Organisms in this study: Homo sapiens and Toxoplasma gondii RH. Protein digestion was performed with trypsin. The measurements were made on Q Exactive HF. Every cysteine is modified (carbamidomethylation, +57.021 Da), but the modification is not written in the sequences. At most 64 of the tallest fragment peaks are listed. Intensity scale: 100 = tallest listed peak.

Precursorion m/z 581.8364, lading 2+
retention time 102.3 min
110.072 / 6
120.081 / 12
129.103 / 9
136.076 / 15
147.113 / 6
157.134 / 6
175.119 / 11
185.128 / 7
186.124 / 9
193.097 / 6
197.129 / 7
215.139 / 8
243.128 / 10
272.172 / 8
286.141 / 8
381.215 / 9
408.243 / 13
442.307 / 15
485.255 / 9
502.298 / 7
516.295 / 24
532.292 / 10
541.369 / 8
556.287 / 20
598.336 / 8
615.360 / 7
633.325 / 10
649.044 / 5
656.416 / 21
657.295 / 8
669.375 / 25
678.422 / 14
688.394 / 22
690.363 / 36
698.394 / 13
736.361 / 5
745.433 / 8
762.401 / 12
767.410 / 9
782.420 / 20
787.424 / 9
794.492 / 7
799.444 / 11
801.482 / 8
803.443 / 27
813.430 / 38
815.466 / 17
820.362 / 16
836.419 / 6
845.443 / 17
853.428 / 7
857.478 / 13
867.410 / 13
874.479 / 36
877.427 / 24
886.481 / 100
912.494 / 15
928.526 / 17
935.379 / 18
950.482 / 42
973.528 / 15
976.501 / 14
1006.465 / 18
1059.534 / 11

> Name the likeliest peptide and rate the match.
ALYHALIFSK, probability 0.99

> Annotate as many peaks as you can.
- 110.072: H immonium
- 120.081: F immonium
- 129.103: y1-18
- 136.076: Y immonium
- 147.113: y1
- 157.134: a2
- 185.128: b2
- 381.215: y3
- 408.243: y7^2
- 485.255: b4
- 556.287: b5
- 669.375: b6
- 678.422: y6

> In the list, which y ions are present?
y1, y3, y6 and y7.

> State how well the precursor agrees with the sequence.
The m/z calculates to 581.8346, so the error is +3.1 ppm.

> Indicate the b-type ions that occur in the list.
b2, b4, b5 and b6.

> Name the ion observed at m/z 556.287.
Peak m/z 556.287 -> b5: the first 5 residues (ALYHA), charge 1+.